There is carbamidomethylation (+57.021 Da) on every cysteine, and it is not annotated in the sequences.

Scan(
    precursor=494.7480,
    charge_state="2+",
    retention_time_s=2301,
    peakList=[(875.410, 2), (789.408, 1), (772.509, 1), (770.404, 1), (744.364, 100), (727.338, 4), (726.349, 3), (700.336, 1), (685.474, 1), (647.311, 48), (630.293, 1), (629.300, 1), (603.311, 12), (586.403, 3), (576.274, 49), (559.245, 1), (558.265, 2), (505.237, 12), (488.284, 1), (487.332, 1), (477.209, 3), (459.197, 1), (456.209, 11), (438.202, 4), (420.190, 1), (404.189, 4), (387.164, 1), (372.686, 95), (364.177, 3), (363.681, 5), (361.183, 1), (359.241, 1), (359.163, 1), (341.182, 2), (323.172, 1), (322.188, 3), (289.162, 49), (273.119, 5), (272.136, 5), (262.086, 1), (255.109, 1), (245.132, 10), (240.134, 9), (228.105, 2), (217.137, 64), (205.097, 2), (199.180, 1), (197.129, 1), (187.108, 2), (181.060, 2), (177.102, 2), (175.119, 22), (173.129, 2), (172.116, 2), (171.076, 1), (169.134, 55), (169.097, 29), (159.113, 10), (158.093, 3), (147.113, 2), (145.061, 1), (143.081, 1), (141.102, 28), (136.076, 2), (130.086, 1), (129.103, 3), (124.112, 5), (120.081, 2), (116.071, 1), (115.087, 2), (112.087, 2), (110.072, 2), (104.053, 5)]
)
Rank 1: IMPAATDNR, probability 99%
Formula: C40H69N13O14S
Explained intensity: 79%
Protein match: Aminoacylase-1 (ACY1, Q03154)
Residues: 342-350
Protein's organism: Homo sapiens
Neutral mass: 987.481 Da
Stretches of unproven order: none
Labelled peaks: y7 at 744.364 | y7^2+ at 372.686 | a2 at 217.137 | y2 at 289.162 | y5 at 576.274 | y6 at 647.311 | internal PA at 169.097 | internal PA-28 at 141.102 | y1 at 175.119 | y4 at 505.237 | internal PAATD at 456.209 | b2 at 245.132 | internal PAA at 240.134 | imm. M at 104.053 | y2-17 at 272.136 | y7-18^2+ at 363.681 | y8^2+ at 438.202 | y7-17 at 727.338 | y3 at 404.189 | y1-17 at 158.093 | y7-18 at 726.349 | internal PAAT at 341.182 | imm. R-17 at 112.087 | internal AA-28 at 115.087 | y8 at 875.410 | y5-18 at 558.265 | y6-18 at 629.300 | internal AA at 143.081 | y5-17 at 559.245 | b7 at 700.336 | y3-17 at 387.164

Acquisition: The sample comes from Homo sapiens. Fragmented using HCD.